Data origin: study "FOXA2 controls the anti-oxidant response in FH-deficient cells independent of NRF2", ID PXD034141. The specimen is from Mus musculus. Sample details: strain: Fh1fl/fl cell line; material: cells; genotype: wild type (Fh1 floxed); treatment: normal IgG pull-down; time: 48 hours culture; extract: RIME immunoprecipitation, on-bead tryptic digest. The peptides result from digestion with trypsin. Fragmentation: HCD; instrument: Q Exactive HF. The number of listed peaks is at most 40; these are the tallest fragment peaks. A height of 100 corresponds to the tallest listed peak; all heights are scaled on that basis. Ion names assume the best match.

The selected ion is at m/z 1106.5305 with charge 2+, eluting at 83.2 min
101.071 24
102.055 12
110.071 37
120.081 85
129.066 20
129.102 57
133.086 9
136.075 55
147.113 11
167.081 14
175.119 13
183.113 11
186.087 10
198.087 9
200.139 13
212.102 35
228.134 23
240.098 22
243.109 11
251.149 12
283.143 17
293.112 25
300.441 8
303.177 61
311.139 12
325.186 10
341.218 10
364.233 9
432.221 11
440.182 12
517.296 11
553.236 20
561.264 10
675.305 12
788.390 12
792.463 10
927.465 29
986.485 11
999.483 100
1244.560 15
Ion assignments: y1 +R (175.119) | y2 +Q (303.177) | y3 +E (432.221) | y4 +E (561.264) | y5 +N (675.305) | y6 +L (788.390) | y8 +PN (999.483) | b2-H2O (198.087) | a1 (101.071) | internal-LN-CO (200.139) | internal-PN (212.102) | internal-LN (228.134) | internal-FY-CO (283.143) | internal-YE (293.112) | internal-FY (311.139) | internal-PNL (325.186) | internal-ILN (341.218) | internal-FYE (440.182) | immonium E (102.055) | immonium F (120.081) | immonium Y (136.075)
Potential peptides:
* QSAFYEILNM(ox)PNLNEEQR, probability 75%
Observed mass: 2211.046 Da